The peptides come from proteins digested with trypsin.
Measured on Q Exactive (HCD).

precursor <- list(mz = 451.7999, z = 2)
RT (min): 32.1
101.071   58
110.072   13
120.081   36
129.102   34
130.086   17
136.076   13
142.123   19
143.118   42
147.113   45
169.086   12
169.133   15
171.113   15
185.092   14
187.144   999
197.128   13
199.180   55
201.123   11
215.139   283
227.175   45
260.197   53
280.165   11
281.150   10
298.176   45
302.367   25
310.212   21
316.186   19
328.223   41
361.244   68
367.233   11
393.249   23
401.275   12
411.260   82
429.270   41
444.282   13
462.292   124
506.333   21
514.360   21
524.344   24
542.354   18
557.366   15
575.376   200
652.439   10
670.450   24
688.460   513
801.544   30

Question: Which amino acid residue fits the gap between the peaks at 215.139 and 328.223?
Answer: The step is 113.084; leucine or isoleucine (L/I) has residue mass 113.084 and matches it.

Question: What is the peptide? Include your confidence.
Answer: TLLLTTLK
Probability correct: 0.99

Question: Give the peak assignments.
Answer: y1-H2O 129.10; y1-NH3 130.09; y1 147.11; a2 187.14; b2-H2O 197.13; internal LL-CO 199.18; b2 215.14; internal LL 227.18; y2 260.20; internal LTT-H2O 298.18; b3-H2O 310.21; internal LTT 316.19; b3 328.22; y3 361.24; y7++ 401.28; internal LLTT 429.27; y4-H2O 444.28; y4 462.29; a5 514.36; b5-H2O 524.34; b5 542.35; y5-H2O 557.37; y5 575.38; y6-H2O 670.45; y6 688.46; y7 801.54

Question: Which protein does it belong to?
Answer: IcmF protein (icmF, O54529), residues 82 to 89; number of other genes with the same peptide: 4.